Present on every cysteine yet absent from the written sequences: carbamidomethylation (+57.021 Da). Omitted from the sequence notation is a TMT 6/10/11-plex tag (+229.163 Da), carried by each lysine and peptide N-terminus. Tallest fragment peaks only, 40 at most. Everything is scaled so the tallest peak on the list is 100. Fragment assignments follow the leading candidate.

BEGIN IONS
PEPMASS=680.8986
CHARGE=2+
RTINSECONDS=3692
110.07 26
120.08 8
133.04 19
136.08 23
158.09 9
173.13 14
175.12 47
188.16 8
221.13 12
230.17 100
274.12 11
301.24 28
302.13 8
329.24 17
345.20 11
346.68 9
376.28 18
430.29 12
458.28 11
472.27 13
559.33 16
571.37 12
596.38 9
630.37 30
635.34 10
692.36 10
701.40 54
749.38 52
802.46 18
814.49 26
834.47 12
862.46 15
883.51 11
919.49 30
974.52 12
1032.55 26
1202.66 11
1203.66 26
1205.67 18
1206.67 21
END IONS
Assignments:
- 230.17: intact tag
- 701.40: b5
- 175.12: y1
- 630.37: b4
- 301.24: a1
- 1032.55: y9
- 814.49: b6
- 133.04: immonium C(cam)
- 802.46: y7
- 329.24: b1
- 559.33: b3
- 430.29: b2
- 974.52: b7
- 158.09: y1-NH3
- 302.13: internal TEA
Top candidate: VTEAALCLVR, probability 0.99
Mods: only the fixed ones
Calculated mass: 1359.7747 Da
Mass error: +5.8 ppm
Backbone bonds with an ion: 8 of 9
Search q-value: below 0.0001
Protein: Obscurin, cytoskeletal calmodulin and titin-interacting RhoGEF (Obscn, A0A571BEB2)
Protein positions: 24-33
Species: Mus musculus
Measured neutral mass: 1359.783 Da
Residues whose order the peaks leave open: L8-V9

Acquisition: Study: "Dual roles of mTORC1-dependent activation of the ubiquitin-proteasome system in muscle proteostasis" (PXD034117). Organism: Mus musculus. Experimental condition: material: skeletal muscle. Digest: trypsin. Measurements were performed with Q Exactive HF as the instrument.